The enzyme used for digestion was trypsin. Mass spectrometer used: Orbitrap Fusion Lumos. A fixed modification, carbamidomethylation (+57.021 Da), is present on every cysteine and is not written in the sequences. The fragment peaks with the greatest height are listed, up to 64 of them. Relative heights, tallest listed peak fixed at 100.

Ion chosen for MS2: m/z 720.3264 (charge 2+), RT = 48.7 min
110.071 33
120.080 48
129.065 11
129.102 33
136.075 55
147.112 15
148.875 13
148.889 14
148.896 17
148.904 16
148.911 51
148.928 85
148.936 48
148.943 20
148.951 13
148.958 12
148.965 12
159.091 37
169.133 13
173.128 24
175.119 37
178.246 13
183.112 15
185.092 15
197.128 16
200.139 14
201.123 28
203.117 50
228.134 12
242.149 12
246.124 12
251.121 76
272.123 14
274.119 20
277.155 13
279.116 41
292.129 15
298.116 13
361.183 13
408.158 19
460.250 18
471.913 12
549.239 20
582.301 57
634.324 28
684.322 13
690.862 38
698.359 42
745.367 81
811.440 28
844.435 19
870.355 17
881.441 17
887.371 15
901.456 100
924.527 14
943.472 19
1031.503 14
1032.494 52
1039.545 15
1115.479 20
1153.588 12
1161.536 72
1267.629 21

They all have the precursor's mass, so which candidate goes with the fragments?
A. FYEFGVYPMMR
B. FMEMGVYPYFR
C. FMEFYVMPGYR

B, which is FMEMGVYPYFR. For the b and y ions, the match counts are 1 for A, 9 for B and 5 for C.

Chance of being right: 99%
Fragment ions: 120.080 is imm. F | 136.075 is imm. Y | 175.119 is y1 | 251.121 is a2 | 279.116 is b2 | 408.158 is b3 | 582.301 is y4 | 745.367 is y5 | 844.435 is y6 | 901.456 is y7 | 1032.494 is y8 | 1161.536 is y9